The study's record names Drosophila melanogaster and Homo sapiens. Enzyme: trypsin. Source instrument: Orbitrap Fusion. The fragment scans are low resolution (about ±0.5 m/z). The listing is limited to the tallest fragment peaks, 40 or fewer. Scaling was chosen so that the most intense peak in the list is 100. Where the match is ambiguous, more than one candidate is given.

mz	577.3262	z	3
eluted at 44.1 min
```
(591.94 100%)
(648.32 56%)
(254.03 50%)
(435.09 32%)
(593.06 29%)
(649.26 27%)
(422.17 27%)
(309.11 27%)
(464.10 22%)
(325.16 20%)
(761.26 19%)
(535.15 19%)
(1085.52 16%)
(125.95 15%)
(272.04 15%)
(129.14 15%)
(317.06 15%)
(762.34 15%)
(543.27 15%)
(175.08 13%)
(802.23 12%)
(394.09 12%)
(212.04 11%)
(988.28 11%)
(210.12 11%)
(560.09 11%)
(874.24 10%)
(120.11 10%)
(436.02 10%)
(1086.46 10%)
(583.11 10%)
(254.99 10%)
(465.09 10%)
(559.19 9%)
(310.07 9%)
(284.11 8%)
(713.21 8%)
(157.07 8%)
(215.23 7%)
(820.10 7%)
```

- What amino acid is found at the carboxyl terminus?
  R, that is, arginine.

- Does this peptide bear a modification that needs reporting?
  Yes, the peptide bears acetylation on the N-terminus.

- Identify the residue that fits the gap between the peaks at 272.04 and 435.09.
  The distance between the peaks is 163.05, which fits the residue mass of tyrosine (Y), 163.06.

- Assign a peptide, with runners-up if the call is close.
  [+42.0106]-TQYLPPNLLALFAAR
How sure: 0.99

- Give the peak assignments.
  y11(2+) (591.94), y6 or y12(2+) (648.32), b2-H2O (254.03), b3 (435.09), y4 (464.10), y7 (761.26), y10 (1085.52), b2 (272.04), y3 (317.06), y10(2+) (543.27), y1 (175.08), y9 (988.28), y8 (874.24), imm(F) (120.11), b3 iso1 (436.02), y10 iso1 (1086.46), y4 iso1 (465.09), y5-H2O (559.19), y1-H2O (157.07)

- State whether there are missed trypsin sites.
  No site was missed.

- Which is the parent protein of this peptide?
  U1 small nuclear ribonucleoprotein 70 kDa (snRNP-U1-70K, P17133, Drosophila melanogaster), residues 2 to 16.

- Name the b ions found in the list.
  b2 and b3.